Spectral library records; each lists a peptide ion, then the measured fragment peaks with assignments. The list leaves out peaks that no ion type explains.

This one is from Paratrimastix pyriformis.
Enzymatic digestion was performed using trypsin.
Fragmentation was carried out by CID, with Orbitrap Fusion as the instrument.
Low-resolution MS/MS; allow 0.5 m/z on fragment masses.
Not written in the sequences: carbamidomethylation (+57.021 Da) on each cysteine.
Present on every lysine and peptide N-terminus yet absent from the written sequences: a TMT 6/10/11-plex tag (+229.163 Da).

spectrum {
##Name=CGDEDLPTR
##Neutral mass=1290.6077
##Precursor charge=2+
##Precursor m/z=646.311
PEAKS
356.29(3) "y3-NH3"
362.23(1) "a1"
373.34(5) "y3"
390.21(3) "b1"
468.33(2) "y4-H2O"
469.33(3) "y4-NH3"
486.34(100) "y4"
487.33(6) "y4 isotope"
562.18(23) "b3"
637.35(7) "parent-H2O++"
691.26(5) "b4"
730.41(16) "y6"
806.32(96) "b5"
807.50(6) "b5 isotope"
919.40(14) "b6"
1117.56(3) "b8"
}
Certainty: very strong, 99%

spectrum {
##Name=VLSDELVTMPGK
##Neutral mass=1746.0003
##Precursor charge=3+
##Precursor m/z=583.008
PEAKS
265.77(20) "y3++"
376.31(6) "y1"
381.70(2) "y5++"
433.25(6) "y2"
443.92(4) "b6++"
493.34(15) "b7++"
530.33(100) "y3"
531.27(12) "y3 isotope"
534.83(51) "b8-H2O++"
600.40(68) "b9-H2O++"
609.37(28) "b9++"
657.79(4) "b10++"
661.32(3) "y4"
773.43(5) "b5"
886.48(5) "b6"
985.57(4) "b7"
1068.69(8) "b8-H2O"
1069.51(2) "b8-H2O isotope"
1086.68(2) "b8"
1217.75(5) "b9"
1218.70(2) "y9"
}
Certainty: very strong, 99%

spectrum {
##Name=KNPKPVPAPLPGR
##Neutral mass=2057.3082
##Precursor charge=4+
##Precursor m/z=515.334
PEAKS
329.23(7) "y3"
442.15(42) "y4"
451.40(100) "b6+++"
507.41(40) "b8+++"
539.35(21) "y5"
540.28(6) "y5 isotope"
577.58(26) "b10+++"
610.20(4) "y6"
676.67(16) "b6++"
679.61(7) "y11++"
707.37(34) "y7"
708.45(10) "y7 isotope"
736.63(6) "y12++"
760.58(9) "b8++"
903.50(9) "y9"
904.49(7) "y9 isotope"
}
Certainty: very strong, 99%

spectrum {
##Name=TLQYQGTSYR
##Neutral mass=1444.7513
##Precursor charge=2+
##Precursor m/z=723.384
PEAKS
303.31(7) "a1"
321.18(7) "y2-NH3"
331.27(22) "b1"
416.33(5) "a2"
425.21(5) "y3"
444.32(23) "b2"
544.24(6) "a3"
566.27(8) "y5-NH3"
572.26(47) "b3"
583.18(16) "y5"
707.35(9) "a4"
711.32(15) "y6"
714.44(100) "parent-H2O++"
735.41(21) "b4"
835.43(5) "a5"
863.49(31) "b5"
874.42(36) "y7"
984.50(5) "y8-H2O"
985.45(7) "y8-NH3"
1002.63(41) "y8"
1021.58(24) "b7"
1090.57(11) "b8-H2O"
1091.46(4) "b8-H2O isotope"
1108.65(18) "b8"
1115.56(40) "y9"
1116.46(7) "y9 isotope"
1253.71(11) "b9-H2O"
1271.74(14) "b9"
}
Certainty: very strong, 99%

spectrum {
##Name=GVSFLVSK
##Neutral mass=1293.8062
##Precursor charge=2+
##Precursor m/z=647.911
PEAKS
358.27(30) "a2 or y1-H2O"
376.30(46) "y1"
386.35(19) "b2"
463.29(58) "y2"
473.45(100) "b3"
562.34(57) "y3"
592.32(23) "a4"
602.27(14) "b4-H2O"
620.26(53) "b4"
638.92(84) "parent-H2O++"
675.43(45) "y4"
733.42(48) "b5"
822.37(23) "y5"
832.49(50) "b6"
909.63(66) "y6"
919.57(16) "b7"
}
Certainty: very strong, 99%

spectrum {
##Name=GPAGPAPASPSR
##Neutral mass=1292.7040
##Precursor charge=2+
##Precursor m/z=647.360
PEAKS
287.19(31) "b1"
342.08(36) "y3-NH3"
359.25(22) "y3"
446.26(14) "y4"
455.30(35) "b3"
512.22(53) "b4"
614.26(39) "y6"
638.25(100) "parent-H2O++"
680.31(93) "b6"
782.33(53) "y8"
839.42(60) "y9"
848.48(35) "b8"
1007.40(82) "y11"
1008.28(19) "y11 isotope"
1119.67(18) "b11"
}
Certainty: very strong, 99%